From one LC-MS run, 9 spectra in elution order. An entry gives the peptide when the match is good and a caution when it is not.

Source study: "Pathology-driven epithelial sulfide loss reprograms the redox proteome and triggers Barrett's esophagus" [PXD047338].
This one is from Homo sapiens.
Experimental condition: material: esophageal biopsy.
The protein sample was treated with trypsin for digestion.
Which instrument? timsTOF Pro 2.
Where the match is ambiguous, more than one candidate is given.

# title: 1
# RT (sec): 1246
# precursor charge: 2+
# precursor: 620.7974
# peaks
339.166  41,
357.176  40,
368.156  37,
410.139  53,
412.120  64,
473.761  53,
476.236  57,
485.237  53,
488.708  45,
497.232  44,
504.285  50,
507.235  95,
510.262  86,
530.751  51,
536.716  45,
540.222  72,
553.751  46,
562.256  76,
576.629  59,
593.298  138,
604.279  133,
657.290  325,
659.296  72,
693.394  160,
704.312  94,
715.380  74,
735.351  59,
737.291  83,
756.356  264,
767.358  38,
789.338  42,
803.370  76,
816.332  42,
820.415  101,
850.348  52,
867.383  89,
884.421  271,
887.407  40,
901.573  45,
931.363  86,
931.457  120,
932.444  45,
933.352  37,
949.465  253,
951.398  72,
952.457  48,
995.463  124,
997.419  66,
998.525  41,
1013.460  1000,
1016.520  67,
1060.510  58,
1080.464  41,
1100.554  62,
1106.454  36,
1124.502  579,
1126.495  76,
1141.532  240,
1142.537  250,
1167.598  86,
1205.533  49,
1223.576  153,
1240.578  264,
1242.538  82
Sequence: VQEQVM[Oxidation]M[Dioxidation]TVK, fairly confident, 85%
Formula: C50H89N13O19S2
Precursor error: -3.0 ppm
Peak labels: y4 510.262 | y5 657.290 | y6 756.356 | y7 884.421 | y8 1013.460 | y8(2+) 507.235 | y9 1141.532 | b3 357.176 | b4 485.237 | y5-CH4SO 593.298 | y7-NH3 867.383 | y8-CH4SO 949.465 | y8-H2O 995.463 | y9-NH3 1124.502 | y9-H2O(2+) 562.256 | b3-H2O 339.166 | int(VM[Oxidation]M[Dioxidation]) 410.139 | int(M[Oxidation]M[Dioxidation]T) 412.120 | y9 13C 1142.537

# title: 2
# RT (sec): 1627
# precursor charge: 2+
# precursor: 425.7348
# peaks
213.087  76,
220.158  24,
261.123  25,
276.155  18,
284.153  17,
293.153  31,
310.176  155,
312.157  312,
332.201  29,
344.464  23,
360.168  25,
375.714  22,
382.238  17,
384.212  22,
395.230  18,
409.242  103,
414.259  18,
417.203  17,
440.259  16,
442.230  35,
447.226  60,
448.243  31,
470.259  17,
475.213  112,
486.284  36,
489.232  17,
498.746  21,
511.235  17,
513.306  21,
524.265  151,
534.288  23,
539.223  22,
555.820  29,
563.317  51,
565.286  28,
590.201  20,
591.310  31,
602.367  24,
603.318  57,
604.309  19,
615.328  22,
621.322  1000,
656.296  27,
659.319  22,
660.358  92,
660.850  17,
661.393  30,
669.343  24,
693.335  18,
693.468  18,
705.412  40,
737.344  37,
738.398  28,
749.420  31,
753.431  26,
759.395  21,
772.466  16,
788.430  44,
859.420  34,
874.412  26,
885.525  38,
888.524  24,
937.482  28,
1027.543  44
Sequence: TKPDVYK, confident, 98%
Formula: C39H63N9O12
Precursor error: -5.4 ppm
Peak labels: y2 310.176 | y3 409.242 | y4 524.265 | y5 621.322 | y6 749.420 | b4 442.230 | y2-NH3 293.153 | y5-H2O 603.318 | int(PD) 213.087 | int(PDV) 312.157

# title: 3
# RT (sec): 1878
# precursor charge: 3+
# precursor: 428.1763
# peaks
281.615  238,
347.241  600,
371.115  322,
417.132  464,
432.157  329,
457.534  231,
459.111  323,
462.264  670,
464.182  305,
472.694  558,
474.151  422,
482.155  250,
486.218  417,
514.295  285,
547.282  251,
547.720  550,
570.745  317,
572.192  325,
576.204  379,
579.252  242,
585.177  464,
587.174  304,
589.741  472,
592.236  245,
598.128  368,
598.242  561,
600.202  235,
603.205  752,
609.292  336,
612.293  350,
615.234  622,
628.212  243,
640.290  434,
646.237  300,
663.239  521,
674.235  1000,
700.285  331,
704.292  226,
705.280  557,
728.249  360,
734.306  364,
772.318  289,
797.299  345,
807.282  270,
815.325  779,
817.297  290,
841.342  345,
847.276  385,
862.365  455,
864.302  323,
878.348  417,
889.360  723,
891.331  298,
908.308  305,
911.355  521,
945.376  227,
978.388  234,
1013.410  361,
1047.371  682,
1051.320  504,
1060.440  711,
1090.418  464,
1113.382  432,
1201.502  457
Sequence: none found

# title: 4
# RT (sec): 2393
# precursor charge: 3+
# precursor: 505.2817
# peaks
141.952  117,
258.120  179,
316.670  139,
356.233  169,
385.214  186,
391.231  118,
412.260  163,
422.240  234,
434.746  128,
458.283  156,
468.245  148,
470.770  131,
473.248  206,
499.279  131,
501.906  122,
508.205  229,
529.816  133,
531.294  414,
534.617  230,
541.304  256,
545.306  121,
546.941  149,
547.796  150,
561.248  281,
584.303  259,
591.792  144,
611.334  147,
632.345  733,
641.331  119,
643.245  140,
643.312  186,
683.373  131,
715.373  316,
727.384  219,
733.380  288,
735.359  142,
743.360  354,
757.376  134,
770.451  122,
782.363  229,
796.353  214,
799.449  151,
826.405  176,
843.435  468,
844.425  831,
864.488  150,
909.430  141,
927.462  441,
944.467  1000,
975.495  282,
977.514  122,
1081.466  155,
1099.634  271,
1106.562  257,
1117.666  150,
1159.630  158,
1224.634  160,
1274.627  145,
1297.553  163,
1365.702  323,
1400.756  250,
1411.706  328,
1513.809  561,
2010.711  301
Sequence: LKNTLT[Dehydrated]QTTENLR, tentative, 60%; else LKNT[Dehydrated]LTQTTENLR, doubtful, 20%
Localization is not certain.
Peak labels, taking the likeliest candidate: y4 531.294 | y5 632.345 | y5(2+) 316.670 | y6 733.380 | y8 944.467 | y12 1400.756 | b3 356.233 | b7(2+) 391.231 | y3-NH3 385.214 | y6-H2O 715.373 | y7-H2O 843.435 | y7-NH3 844.425 | y8-NH3 927.462 | b8-H2O 864.488 | b10-H2O(2+) 547.796 | prec-H2O(3+) 499.279

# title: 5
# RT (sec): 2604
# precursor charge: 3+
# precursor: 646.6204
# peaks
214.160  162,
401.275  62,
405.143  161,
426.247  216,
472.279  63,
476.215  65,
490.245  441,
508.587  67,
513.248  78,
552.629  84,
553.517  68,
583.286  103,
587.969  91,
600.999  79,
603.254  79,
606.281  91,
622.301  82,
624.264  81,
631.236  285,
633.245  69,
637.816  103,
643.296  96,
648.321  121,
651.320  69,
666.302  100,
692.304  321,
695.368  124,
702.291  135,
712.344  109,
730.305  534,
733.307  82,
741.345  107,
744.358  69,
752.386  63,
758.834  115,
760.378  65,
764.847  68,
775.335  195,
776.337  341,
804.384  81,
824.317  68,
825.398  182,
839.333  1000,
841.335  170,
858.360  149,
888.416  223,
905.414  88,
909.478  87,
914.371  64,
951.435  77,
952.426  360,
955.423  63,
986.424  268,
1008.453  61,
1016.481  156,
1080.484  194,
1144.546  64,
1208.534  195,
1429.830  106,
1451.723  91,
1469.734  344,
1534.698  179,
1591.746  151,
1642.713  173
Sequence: AM[Oxidation]ADPEVQQIMSDPAM[Dioxidation]R, doubtful, 30%; else AM[Oxidation]ADPEVQQIM[Dioxidation]SDPAMR, doubtful, 5%
Localization is not certain.
Peak labels, taking the likeliest candidate: y7 839.333 | y8 952.426 | y9 1080.484 | y10 1208.534 | b4 405.143 | b6 631.236 | b7 730.305 | b8 858.360 | b9 986.424 | y5-H2O 603.254 | y13-NH3(2+) 758.834 | b7-CH4SO 666.302 | b8-NH3 841.335 | int(PEVQQI) 695.368

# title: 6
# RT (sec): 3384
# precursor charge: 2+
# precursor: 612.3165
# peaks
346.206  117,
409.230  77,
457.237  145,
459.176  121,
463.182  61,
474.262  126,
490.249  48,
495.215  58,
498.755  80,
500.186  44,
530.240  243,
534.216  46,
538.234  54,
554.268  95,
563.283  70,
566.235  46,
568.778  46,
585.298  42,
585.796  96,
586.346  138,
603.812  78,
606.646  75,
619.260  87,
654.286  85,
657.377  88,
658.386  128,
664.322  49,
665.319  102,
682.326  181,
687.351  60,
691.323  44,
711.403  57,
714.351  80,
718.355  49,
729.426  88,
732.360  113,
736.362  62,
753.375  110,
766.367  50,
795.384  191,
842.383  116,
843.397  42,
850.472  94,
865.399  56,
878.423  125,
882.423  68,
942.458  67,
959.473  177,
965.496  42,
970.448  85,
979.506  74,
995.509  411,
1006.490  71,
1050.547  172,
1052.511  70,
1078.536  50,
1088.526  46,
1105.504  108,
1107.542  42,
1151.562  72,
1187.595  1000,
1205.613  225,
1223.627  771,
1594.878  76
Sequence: VELEAALQQAK and an aluminium ion in place of three protons (+23.958 Da), position not fixed by the fragments, fairly confident, 90%
Peak labels: y3 346.206 | y4 474.262 | y6 658.386 | y7 729.426 | y8 882.423 | y9 995.509 | b5 566.235 | b8 878.423 | b9 1006.490 | y4-NH3 457.237 | y8-NH3 865.399 | y10-NH3 1107.542 | y10-NH3(2+) 554.268 | b6-H2O 619.260 | b7-H2O 732.360 | prec-NH3(2+) 603.812

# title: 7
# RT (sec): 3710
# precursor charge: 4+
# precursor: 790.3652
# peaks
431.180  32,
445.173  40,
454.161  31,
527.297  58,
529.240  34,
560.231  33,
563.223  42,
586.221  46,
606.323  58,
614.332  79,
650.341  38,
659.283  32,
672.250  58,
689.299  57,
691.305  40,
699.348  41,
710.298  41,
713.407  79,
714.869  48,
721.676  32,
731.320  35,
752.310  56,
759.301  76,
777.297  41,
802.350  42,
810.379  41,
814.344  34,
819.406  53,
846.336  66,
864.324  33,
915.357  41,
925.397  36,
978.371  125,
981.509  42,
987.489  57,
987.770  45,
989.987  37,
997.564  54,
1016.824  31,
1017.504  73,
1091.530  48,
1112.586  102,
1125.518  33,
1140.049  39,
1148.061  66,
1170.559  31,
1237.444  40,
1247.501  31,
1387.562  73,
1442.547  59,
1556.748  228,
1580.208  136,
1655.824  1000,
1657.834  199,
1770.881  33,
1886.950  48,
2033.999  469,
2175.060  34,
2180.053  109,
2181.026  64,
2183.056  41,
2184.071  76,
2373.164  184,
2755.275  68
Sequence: not identified

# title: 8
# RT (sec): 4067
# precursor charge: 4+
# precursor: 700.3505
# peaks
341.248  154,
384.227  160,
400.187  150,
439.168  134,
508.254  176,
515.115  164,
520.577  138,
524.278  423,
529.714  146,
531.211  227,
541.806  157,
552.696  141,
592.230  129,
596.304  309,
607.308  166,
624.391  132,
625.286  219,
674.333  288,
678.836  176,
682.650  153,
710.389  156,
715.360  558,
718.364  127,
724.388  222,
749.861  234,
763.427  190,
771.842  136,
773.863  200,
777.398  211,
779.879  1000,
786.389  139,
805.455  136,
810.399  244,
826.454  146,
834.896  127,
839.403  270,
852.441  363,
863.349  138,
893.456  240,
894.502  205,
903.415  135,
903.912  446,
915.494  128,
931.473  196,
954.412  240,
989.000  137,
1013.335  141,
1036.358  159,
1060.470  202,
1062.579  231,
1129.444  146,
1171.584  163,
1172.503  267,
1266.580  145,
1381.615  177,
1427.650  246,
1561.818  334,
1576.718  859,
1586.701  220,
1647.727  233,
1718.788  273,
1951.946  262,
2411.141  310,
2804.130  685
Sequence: unassigned

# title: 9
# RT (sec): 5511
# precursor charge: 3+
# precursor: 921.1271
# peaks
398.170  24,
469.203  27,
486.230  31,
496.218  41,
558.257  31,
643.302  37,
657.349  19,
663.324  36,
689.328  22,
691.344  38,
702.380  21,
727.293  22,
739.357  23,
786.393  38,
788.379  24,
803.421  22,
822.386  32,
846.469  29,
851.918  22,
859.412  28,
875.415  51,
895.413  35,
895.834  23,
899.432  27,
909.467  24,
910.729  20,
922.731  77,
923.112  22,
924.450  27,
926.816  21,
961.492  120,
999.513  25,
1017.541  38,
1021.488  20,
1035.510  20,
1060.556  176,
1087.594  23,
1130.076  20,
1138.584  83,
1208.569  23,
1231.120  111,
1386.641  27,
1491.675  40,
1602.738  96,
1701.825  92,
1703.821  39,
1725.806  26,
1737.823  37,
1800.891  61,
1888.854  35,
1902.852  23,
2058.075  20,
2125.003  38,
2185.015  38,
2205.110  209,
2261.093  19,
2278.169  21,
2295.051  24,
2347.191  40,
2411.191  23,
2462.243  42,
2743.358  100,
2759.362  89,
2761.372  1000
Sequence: GSGVNAAGDGTIREGM[Oxidation]LVVN[Deamidated]GVDLLSSR, fairly confident, 90%
Formula: C113H193N35O43S
Precursor error: -4.3 ppm
Peak labels: y8 846.469 | y9 961.492 | y10 1060.556 | y15(2+) 803.421 | y21 2205.110 | y22(2+) 1138.584 | y23 2347.191 | y24(2+) 1231.120 | b6 486.230 | b14(2+) 643.302 | b17 1602.738 | b18 1701.825 | b19 1800.891 | y22-NH3(2+) 1130.076 | b5-NH3 398.170 | b6-NH3 469.203 | prec 2761.372